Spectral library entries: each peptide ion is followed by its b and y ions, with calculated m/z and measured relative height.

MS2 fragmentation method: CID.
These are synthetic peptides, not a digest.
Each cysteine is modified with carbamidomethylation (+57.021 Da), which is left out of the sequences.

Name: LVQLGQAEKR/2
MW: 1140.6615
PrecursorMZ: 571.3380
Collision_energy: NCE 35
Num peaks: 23
175.119 8 y1
213.160 13 b2
303.214 45 y2
316.180 1 y5^2
341.218 42 b3
344.690 2 y6^2
401.233 4 y7^2
432.257 6 y3
454.302 8 b4
465.262 49 y8^2
484.282 1 b9^2
503.294 16 y4
511.324 4 b5
514.796 29 y9^2
631.352 13 y5
639.382 3 b6
688.374 100 y6
710.420 4 b7
801.458 59 y7
839.462 17 b8
929.516 37 y8
967.557 4 b9
1028.585 1 y9

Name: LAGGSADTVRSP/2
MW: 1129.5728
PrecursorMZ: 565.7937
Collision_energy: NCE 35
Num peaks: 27
185.128 14 b2
203.103 12 y2
242.150 8 b3
299.171 9 b4
359.204 57 y3
373.196 3 y7^2
386.203 12 b5
416.712 5 y8^2
445.222 8 y9^2
457.241 48 b6
458.272 33 y4
464.746 68 b10^2
473.733 58 y10^2
508.262 56 b11^2
509.252 60 y11^2
559.320 40 y5
572.267 3 b7
673.315 13 b8
674.347 100 y6
745.384 42 y7
772.384 17 b9
832.416 21 y8
889.437 24 y9
928.485 37 b10
946.459 71 y10
1015.517 24 b11
1017.496 7 y11

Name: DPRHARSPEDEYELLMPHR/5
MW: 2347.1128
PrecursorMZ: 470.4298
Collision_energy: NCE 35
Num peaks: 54
137.082 1 y3^3
156.593 1 y2^2
169.421 1 b4^3
175.119 4 y1
180.762 1 y4^3
185.098 1 b3^2
193.100 1 b5^3
205.119 12 y3^2
218.457 1 y5^3
245.133 2 b6^3
253.627 1 b4^2
256.151 1 y6^3
270.639 13 y4^2
274.144 1 b7^3
289.146 1 b5^2
299.165 1 y7^3
312.178 3 y2
327.181 9 y5^2
349.509 17 b9^3
353.520 24 y8^3
367.196 1 b6^2
369.188 1 b3
383.723 26 y6^2
387.851 8 b10^3
396.534 1 y9^3
409.231 100 y3
434.876 1 y10^3
485.220 7 b12^3
506.247 1 b4
523.760 17 b9^2
528.234 66 b13^3
529.776 43 y8^2
539.252 1 y13^3
540.271 27 y4
565.929 29 b14^3
577.284 1 b5
581.273 9 b10^2
594.298 5 y9^2
603.624 16 b15^3
645.795 56 b11^2
651.811 4 y10^2
653.355 8 y5
660.651 1 y16^3
716.332 1 y11^2
725.341 2 b18^3
727.326 8 b12^2
733.385 1 b6
766.439 2 y6
791.848 56 b13^2
848.390 64 b14^2
895.482 1 y7
904.932 7 b15^2
970.452 1 b16^2
1161.540 1 b10

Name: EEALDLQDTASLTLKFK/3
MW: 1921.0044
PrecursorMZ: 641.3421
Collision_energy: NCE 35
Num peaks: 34
211.642 1 y3^2
259.092 1 b2
268.184 1 y4^2
294.181 1 y2
318.708 1 y5^2
330.130 1 b3
375.250 1 y6^2
418.766 1 y7^2
422.276 1 y3
443.214 1 b4
454.284 1 y8^2
504.808 1 y9^2
535.360 1 y4
562.322 2 y10^2
626.351 13 y11^2
636.408 1 y5
671.325 1 b6
682.893 26 y12^2
740.406 100 y13^2
749.492 1 y6
796.948 16 y14^2
799.383 1 b7
814.923 1 b15^2
832.467 8 y15^2
896.988 1 y16^2
907.561 1 y8
914.410 1 b8
1008.609 1 y9
1086.495 1 b10
1123.636 1 y10
1173.527 1 b11
1251.694 1 y11
1364.778 1 y12
1500.743 1 b14

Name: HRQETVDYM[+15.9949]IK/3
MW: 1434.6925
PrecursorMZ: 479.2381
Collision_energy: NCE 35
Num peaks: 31
130.602 1 y2^2
147.113 5 y1
147.587 5 b2^2
204.120 1 y3^2
211.617 4 b3^2
260.197 5 y2
276.138 25 b4^2
285.651 2 y4^2
294.167 8 b2
326.662 47 b5^2
343.165 3 y5^2
376.196 23 b6^2
407.232 5 y3
422.226 2 b3
433.709 100 b7^2
515.241 30 b8^2
551.268 8 b4
570.296 39 y4
588.759 33 b9^2
645.301 13 b10^2
649.824 19 y10^2
652.316 10 b5
685.323 60 y5
751.385 5 b6
784.391 19 y6
866.411 4 b7
885.439 6 y7
1014.481 1 y8
1029.475 1 b8
1142.540 1 y9
1176.510 1 b9

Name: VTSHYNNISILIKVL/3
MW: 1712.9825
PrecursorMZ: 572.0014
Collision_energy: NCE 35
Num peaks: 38
180.136 1 y3^2
201.123 2 b2
213.111 1 b4^2
231.170 8 y2
288.155 1 b3
293.220 2 y5^2
294.642 1 b5^2
349.762 5 y6^2
359.265 9 y3
393.278 12 y7^2
408.685 5 b7^2
425.214 1 b4
465.227 51 b8^2
472.349 42 y4
506.842 4 y9^2
565.285 2 b10^2
585.433 41 y5
588.278 1 b5
621.828 23 b11^2
645.395 1 y11^2
678.370 26 b12^2
698.517 21 y6
702.321 1 b6
713.924 1 y12^2
742.417 28 b13^2
757.440 2 y13^2
785.549 76 y7
791.951 100 b14^2
807.964 1 y14^2
816.363 11 b7
898.634 1 y8
929.448 11 b8
1012.677 1 y9
1016.480 6 b9
1126.719 1 y10
1129.564 3 b10
1242.648 1 b11
1355.732 2 b12

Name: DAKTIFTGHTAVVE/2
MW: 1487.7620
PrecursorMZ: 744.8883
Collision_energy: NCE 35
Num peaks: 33
247.129 6 y2
315.166 2 b3
346.197 1 y3
389.211 1 b7^2
407.209 1 y8^2
416.214 4 b4
417.234 2 y4
480.743 1 y9^2
486.251 1 b9^2
518.282 2 y5
529.298 17 b5
536.775 4 b10^2
537.285 4 y10^2
572.293 13 b11^2
621.828 75 b12^2
651.856 9 y12^2
655.341 2 y6
671.362 100 b13^2
676.366 9 b6
687.375 11 y13^2
712.362 11 y7
777.414 4 b7
813.410 15 y8
834.436 1 b8
960.479 19 y9
971.495 7 b9
1072.542 4 b10
1073.563 9 y10
1143.579 8 b11
1174.610 11 y11
1242.648 20 b12
1302.705 1 y12
1341.716 2 b13

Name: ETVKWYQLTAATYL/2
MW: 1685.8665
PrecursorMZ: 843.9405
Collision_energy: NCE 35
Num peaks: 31
295.165 27 y2
330.166 5 b3
396.213 26 y3
458.261 13 b4
467.250 22 y4
468.235 5 b7^2
538.287 20 y5
575.301 6 b9^2
610.819 14 b10^2
639.335 48 y6
644.340 14 b5
646.338 37 b11^2
679.361 43 y11^2
696.862 100 b12^2
728.895 25 y12^2
752.419 46 y7
778.393 85 b13^2
779.419 59 y13^2
807.404 55 b6
880.477 21 y8
935.462 31 b7
1043.541 8 y9
1048.546 45 b8
1149.594 31 b9
1220.631 32 b10
1229.620 15 y10
1291.668 45 b11
1357.715 10 y11
1392.716 39 b12
1555.779 1 b13
1557.831 1 y13

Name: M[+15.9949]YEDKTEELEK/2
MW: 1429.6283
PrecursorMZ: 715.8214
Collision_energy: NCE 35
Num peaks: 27
276.155 16 y2
311.106 29 b2
324.166 1 y5^2
342.139 1 b5^2
389.239 40 y3
438.737 3 y7^2
440.149 39 b3
457.184 1 b7^2
496.251 8 y8^2
518.282 41 y4
521.705 6 b8^2
555.176 61 b4
560.772 17 y9^2
578.247 7 b9^2
642.304 20 y10^2
642.769 20 b10^2
647.325 44 y5
748.372 91 y6
784.318 10 b6
876.467 100 y7
913.361 33 b7
991.494 90 y8
1042.403 46 b8
1120.537 67 y9
1155.487 30 b9
1283.600 6 y10
1284.530 41 b10

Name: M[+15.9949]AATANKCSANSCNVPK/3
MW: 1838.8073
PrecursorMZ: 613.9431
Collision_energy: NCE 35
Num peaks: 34
219.080 12 b2
229.142 1 y4^2
244.166 18 y2
290.117 9 b3
309.157 1 y5^2
343.234 1 y3
391.165 5 b4
409.695 3 y7^2
432.689 2 b8^2
445.213 2 y8^2
457.277 3 y4
462.202 3 b5
476.205 4 b9^2
488.729 2 y9^2
568.745 10 y10^2
576.245 4 b6
617.308 1 y5
632.792 5 y11^2
689.814 14 y12^2
692.276 1 b13^2
704.340 16 y6
725.332 32 y13^2
749.298 3 b14^2
775.856 100 y14^2
798.832 52 b15^2
818.383 21 y7
847.358 18 b16^2
864.370 2 b8
889.420 6 y8
951.402 1 b9
976.452 4 y9
1022.439 3 b10
1136.482 2 y10
1223.514 1 b12

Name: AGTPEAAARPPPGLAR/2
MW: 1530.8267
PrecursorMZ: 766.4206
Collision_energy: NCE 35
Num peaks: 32
230.114 1 b3
246.156 1 y2
327.166 1 b4
359.240 1 y3
413.214 3 b9^2
416.262 5 y4
432.264 1 y8^2
456.209 1 b5
467.783 3 y9^2
503.301 2 y10^2
510.267 1 b11^2
513.314 3 y5
527.246 2 b6
538.820 47 y11^2
598.283 5 b7
603.341 1 y12^2
610.367 6 y6
651.867 23 y13^2
669.320 3 b8
679.365 3 b15^2
702.391 9 y14^2
707.420 100 y7
825.421 51 b9
863.521 3 y8
922.474 2 b10
934.558 3 y9
1005.595 1 y10
1019.527 2 b11
1116.580 6 b12
1205.675 3 y12
1286.685 6 b14
1357.722 21 b15

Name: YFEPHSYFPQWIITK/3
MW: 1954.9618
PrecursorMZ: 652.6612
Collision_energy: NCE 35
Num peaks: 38
237.668 1 y4^2
248.160 4 y2
311.139 28 b2
330.708 2 y5^2
337.650 2 b5^2
361.245 6 y3
381.166 1 b6^2
440.182 13 b3
443.263 100 y7^2
462.698 4 b7^2
474.329 9 y4
516.797 16 y8^2
536.232 18 b8^2
537.234 3 b4
584.759 5 b9^2
598.329 2 y9^2
641.845 4 y10^2
660.408 22 y5
674.293 4 b5
710.375 30 y11^2
741.828 9 b11^2
758.901 70 y12^2
761.325 4 b6
788.466 12 y6
798.370 7 b12^2
823.422 88 y13^2
854.912 4 b13^2
885.519 60 y7
896.956 43 y14^2
905.435 3 b14^2
924.389 20 b7
1032.588 9 y8
1071.457 38 b8
1168.510 1 b9
1195.651 1 y9
1282.683 2 y10
1296.568 2 b10
1482.648 1 b11